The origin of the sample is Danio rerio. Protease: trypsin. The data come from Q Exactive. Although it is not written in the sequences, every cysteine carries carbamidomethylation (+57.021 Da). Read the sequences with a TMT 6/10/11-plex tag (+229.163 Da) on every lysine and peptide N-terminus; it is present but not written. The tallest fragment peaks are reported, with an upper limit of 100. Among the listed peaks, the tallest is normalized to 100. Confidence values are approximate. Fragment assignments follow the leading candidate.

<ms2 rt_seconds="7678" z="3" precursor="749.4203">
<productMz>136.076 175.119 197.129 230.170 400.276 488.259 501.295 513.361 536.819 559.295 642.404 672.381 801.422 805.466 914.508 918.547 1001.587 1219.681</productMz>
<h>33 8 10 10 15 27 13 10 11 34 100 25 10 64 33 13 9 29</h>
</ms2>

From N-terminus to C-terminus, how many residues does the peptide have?
It contains 19 residues.

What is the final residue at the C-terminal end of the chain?
R (arginine).

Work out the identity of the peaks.
175.12  y1 +R
488.26  y5
559.30  y6 +A
672.38  y7 +L
801.42  y8 +E
914.51  y9 +L
400.28  b2 +AV
513.36  b3 +L
642.40  b4 +E
805.47  b5 +Y
918.55  b6 +L
1219.68  b9 +TAE
1001.59  b7-H2O
136.08  imm. Y
230.17  whole tag

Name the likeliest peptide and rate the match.
AVLEYLTAEILELAGNAAR (0.99)

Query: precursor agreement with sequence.
The calculated m/z equals 749.4246; accordingly, the error equals -5.8 ppm.

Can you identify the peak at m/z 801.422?
Ion y8 is the peak at m/z 801.422: the last 8 residues (ELAGNAAR), charge 1+.

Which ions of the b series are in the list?
b2, b3, b4, b5, b6 and b9.